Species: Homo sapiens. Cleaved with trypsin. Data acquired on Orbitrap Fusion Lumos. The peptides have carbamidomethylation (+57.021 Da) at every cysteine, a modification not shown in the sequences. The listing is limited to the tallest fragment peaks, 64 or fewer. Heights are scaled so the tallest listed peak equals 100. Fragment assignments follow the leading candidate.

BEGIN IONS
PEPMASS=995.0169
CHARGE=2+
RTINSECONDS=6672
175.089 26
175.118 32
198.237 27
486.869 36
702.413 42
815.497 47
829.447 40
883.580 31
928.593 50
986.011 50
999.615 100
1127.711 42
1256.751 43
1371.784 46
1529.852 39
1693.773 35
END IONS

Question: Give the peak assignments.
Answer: y1 = 175.118, y6 = 702.413, y7 = 815.497, y8 = 928.593, y9 = 999.615, y10 = 1127.711, y11 = 1256.751, y12 = 1371.784, y14 = 1529.852, y16++ = 829.447, a2 = 175.089, precursor-H2O++ = 986.011

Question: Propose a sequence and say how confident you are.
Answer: AMEGAGTDEKALIEILATR
ID confidence: very strong
Alternative assignments: -

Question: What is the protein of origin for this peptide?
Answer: Annexin A6 (ANXA6, P08133), residues 447 to 465.

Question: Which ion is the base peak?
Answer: For m/z 999.615, the assignment is y9: the last 9 residues (ALIEILATR), charge 1+.

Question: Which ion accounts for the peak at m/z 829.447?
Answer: At m/z 829.447 the ion is y16++, which denotes the last 16 residues (GAGTDEKALIEILATR), charge 2+.

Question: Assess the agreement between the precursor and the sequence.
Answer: The m/z calculates to 995.0197, so the error is -2.8 ppm.